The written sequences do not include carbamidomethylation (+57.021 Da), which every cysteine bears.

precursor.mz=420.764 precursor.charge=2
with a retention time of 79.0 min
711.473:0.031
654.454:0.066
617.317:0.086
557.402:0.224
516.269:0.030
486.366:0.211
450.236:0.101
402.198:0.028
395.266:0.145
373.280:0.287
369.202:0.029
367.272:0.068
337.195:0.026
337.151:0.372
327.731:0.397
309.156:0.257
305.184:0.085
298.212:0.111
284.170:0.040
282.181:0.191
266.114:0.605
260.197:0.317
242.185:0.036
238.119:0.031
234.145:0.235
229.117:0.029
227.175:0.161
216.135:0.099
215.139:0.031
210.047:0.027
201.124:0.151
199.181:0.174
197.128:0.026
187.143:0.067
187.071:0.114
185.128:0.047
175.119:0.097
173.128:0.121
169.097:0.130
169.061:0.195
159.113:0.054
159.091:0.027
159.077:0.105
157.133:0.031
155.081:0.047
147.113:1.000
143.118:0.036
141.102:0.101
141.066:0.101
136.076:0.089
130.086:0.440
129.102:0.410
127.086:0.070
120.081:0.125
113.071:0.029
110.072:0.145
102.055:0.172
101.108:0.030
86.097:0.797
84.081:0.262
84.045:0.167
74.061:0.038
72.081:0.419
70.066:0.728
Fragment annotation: 147.113 y1 +K, 260.197 y2 +I, 373.280 y3 +L, 486.366 y4 +L, 557.402 y5 +A, 654.454 y6 +P, 327.731 y6++, 711.473 y7 +G, 187.071 b2 +EG, 129.102 y1-H2O, 130.086 y1-NH3, 242.185 y2-H2O, 169.061 b2-H2O, 266.114 b3-H2O, 337.151 b4-H2O, 450.236 b5-H2O, 102.055 a1, 159.077 a2, 127.086 internal-GP-CO, 141.102 internal-PA-CO, 155.081 internal-GP, 157.133 internal-AL-CO, 169.097 internal-PA, 185.128 internal-AL, 199.181 internal-LL-CO, 227.175 internal-LL, 282.181 internal-PAL, 298.212 internal-ALL, 395.266 internal-PALL, 70.066 imm. P, 84.045 imm. E-H2O, 84.081 imm. K-NH3, 86.097 imm. L/I, 101.108 imm. K
Putative peptide: EGPALLIK (almost certain)
Modified residues: none; Molecular formula: C39H69N9O11; Backbone bonds with an ion: 7 of 7; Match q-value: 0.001; From protein: RRM domain-containing protein (sup-26, D5MCR3); Location: 300-307; Taxon: Caenorhabditis elegans; Observed mass: 839.513 Da

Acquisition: The study's record names Caenorhabditis elegans and Homo sapiens. Proteins were subjected to digestion with trypsin. MS/MS on Q Exactive HF, fragmentation by HCD.